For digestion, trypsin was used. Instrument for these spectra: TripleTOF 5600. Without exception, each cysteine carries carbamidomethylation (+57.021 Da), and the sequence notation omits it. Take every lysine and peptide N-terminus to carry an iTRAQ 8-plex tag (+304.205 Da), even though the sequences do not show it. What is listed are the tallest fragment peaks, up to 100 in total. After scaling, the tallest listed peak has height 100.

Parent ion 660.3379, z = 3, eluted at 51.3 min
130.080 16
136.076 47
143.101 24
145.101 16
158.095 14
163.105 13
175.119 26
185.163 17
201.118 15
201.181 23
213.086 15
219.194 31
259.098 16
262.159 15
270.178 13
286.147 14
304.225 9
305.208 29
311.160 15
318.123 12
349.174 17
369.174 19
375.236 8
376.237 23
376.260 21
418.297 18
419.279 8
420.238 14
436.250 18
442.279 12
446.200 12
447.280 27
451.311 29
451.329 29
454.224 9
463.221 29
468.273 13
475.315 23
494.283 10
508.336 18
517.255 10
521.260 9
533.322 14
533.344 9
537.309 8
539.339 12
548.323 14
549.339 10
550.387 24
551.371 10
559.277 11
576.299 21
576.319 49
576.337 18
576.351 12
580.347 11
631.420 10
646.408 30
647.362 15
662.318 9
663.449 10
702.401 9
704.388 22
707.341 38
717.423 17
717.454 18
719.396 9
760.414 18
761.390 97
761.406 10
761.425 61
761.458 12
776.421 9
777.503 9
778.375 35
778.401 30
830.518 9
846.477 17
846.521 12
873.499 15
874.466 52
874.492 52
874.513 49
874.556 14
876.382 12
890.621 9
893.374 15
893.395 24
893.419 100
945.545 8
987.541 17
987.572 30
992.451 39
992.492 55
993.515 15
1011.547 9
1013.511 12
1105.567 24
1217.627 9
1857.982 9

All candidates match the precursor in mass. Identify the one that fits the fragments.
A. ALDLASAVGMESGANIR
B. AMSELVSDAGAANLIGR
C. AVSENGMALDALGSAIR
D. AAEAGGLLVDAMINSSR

D fits best.

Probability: 0.99
Assignments: 158.095 is y1-NH3, 175.119 is y1, 262.159 is y2, 305.208 is whole tag, 349.174 is y3, 376.260 is b1, 419.279 is a2, 446.200 is y4-NH3, 447.280 is b2, 463.221 is y4, 548.323 is a3, 559.277 is y5-NH3, 576.319 is y5, 576.337 is b3, 647.362 is b4, 704.388 is b5, 707.341 is y6, 761.390 is y7-NH3, 761.406 is b6, 778.375 is y7, 874.492 is b7, 876.382 is y8-NH3, 893.419 is y8, 987.572 is b8, 992.492 is y9, 1105.567 is y10